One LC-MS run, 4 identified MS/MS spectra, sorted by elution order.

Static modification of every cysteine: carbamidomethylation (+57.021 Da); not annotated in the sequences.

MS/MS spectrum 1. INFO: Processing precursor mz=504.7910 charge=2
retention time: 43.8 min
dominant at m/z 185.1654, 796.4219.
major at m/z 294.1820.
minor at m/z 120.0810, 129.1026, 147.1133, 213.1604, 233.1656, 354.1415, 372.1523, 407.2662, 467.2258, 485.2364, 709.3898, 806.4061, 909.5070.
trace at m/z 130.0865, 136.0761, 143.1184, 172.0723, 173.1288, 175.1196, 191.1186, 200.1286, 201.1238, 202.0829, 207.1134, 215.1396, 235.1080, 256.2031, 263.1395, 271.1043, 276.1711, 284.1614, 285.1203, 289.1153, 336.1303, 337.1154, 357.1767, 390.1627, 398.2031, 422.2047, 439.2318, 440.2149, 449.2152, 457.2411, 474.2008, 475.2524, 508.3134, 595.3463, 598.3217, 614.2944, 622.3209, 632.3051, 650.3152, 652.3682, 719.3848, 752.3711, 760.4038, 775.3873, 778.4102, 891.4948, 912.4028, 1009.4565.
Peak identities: 120.08: immonium F, 129.10: y1-H2O, 130.09: y1-NH3, 147.11: y1, 173.13: LS-CO internal, 185.17: a2, 201.12: LS internal, 202.08: SGG internal, 213.16: b2, 215.14: TL internal, 276.17: y2-H2O, 289.12: SGGS internal, 294.18: y2, 407.27: y3, 508.31: y4, 595.35: y5, 652.37: y6, 709.39: y7, 778.41: y8-H2O, 796.42: y8, 891.49: y9-H2O, 909.51: y9
Assignment: VLSGGSTLFK
Certainty: 0.99
Competing matches: none in contention

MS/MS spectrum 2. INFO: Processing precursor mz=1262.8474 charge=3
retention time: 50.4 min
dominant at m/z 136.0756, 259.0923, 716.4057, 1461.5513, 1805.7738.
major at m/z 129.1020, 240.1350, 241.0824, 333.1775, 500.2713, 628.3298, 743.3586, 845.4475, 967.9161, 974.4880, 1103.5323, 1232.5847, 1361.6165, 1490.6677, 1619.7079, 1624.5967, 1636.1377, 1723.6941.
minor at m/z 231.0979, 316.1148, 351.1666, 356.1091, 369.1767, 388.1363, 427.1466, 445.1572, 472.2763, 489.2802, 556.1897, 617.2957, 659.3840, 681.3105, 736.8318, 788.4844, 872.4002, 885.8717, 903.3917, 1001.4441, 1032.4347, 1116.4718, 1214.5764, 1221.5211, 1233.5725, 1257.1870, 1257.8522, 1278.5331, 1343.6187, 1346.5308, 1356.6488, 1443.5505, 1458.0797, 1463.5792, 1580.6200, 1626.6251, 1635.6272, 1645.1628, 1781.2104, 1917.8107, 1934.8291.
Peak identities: 129.10: y1-H2O, 136.08: immonium Y, 231.10: EE-CO internal, 240.14: b2-H2O, 241.08: EE-H2O internal, 259.09: EE internal, 316.11: EEG internal, 333.18: y3, 369.18: b3-H2O, 388.14: EEE internal, 445.16: EEGE internal, 472.28: a4, 489.28: y4, 500.27: b4, 628.33: b5, 659.38: y6, 681.31: y12++, 716.41: y7, 736.83: y13-H2O++, 743.36: b6, 845.45: y8, 872.40: b7, 903.39: y16++, 967.92: y17++, 974.49: y9, 1001.44: b8, 1032.43: y18++, 1103.53: y10, 1116.47: b9, 1214.58: y11-H2O, 1232.58: y11, 1257.19: precursor-NH3+++, 1278.53: y22++, 1343.62: y12-H2O, 1346.53: b11, 1361.62: y12, 1443.55: b12-H2O, 1458.08: y25++, 1461.55: b12, 1490.67: y13, 1619.71: y14, 1624.60: b13, 1635.63: y28-NH3++, 1636.14: y28-NH3++ iso1, 1723.69: b14, 1805.77: y16, 1917.81: y17-NH3, 1934.83: y17
Assignment: KEEIQDEEDDDDYVEEGEEEEEEEEGGLRGEK
Certainty: 0.99
Competing matches: none in contention

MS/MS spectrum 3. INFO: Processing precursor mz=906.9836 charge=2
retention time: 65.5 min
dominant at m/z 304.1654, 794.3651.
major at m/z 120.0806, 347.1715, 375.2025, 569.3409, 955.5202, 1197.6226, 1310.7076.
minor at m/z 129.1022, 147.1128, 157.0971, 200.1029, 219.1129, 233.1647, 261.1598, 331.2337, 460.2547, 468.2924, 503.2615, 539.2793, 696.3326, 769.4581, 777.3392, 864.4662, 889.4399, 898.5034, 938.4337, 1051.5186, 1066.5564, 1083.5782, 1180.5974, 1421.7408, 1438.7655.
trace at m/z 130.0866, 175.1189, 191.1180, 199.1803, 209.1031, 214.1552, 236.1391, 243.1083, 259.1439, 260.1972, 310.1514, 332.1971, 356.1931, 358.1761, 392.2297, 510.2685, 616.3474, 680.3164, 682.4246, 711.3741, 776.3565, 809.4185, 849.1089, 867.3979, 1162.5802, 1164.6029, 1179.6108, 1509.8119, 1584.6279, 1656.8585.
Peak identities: 120.08: immonium F, 129.10: a1, 130.09: y1-NH3, 147.11: y1, 157.10: b1, 191.12: FA-CO internal, 200.10: AQ internal, 209.10: HA internal, 219.11: FA internal, 243.11: NQ internal, 260.20: y2, 304.17: b2, 310.15: THA internal, 331.23: y3, 347.17: FAQ internal, 356.19: QIN internal, 375.20: b3, 460.25: FAQI internal, 468.29: y4, 503.26: b4, 569.34: y5, 616.35: b5, 682.42: y6, 711.37: y13-NH3++, 769.46: y7, 898.50: y8, 955.52: y9, 1066.56: y10-NH3, 1083.58: y10, 1179.61: y11-H2O, 1180.60: y11-NH3, 1197.62: y11, 1310.71: y12, 1421.74: y13-NH3, 1438.77: y13, 1509.81: y14, 1656.86: y15
Assignment: [+43.0058]-LFAQINQGESITHALK
Certainty: 0.99
Competing matches: none in contention

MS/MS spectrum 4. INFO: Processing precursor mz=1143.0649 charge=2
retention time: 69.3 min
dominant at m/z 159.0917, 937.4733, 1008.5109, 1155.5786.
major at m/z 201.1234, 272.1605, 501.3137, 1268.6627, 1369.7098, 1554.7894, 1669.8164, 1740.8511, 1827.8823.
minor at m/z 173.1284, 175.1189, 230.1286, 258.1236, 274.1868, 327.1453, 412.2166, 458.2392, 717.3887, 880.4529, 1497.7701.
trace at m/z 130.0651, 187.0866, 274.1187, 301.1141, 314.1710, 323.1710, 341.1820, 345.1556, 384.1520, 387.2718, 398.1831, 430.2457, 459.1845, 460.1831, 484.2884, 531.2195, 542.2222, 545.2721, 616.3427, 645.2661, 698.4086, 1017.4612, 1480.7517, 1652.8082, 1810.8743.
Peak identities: 159.09: immonium W, 173.13: a2, 175.12: y1, 201.12: b2, 230.13: AW-CO internal, 258.12: AW internal, 272.16: b3, 274.12: WS internal, 274.19: y2, 301.11: DGQ internal, 327.15: AWS-H2O internal, 345.16: AWS internal, 387.27: y3, 430.25: a4, 458.24: b4, 460.18: WSAD internal, 484.29: y4-NH3, 501.31: y4, 545.27: b5, 616.34: y5, 717.39: y6, 880.45: y7, 937.47: y8, 1008.51: y9, 1017.46: b10, 1155.58: y10, 1268.66: y11, 1369.71: y12, 1480.75: y13-NH3, 1497.77: y13, 1554.79: y14, 1740.85: y16, 1810.87: y17-NH3, 1827.88: y17
Assignment: SLAWSADGQTLFAGYTDNLVR
Certainty: 0.99
Competing matches: none in contention

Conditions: Species of origin: Homo sapiens. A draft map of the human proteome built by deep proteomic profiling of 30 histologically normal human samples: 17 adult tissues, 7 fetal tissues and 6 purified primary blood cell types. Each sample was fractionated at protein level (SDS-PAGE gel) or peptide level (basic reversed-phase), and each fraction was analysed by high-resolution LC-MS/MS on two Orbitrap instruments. Recorded for this sample: clinical group: histologically normal; time: adult; material: CD4+ T cells; extract: basic reversed-phase peptide fractionation; method: basic reversed-phase fractionation, LTQ Orbitrap Elite; fraction: 13. Fragmentation was carried out by HCD.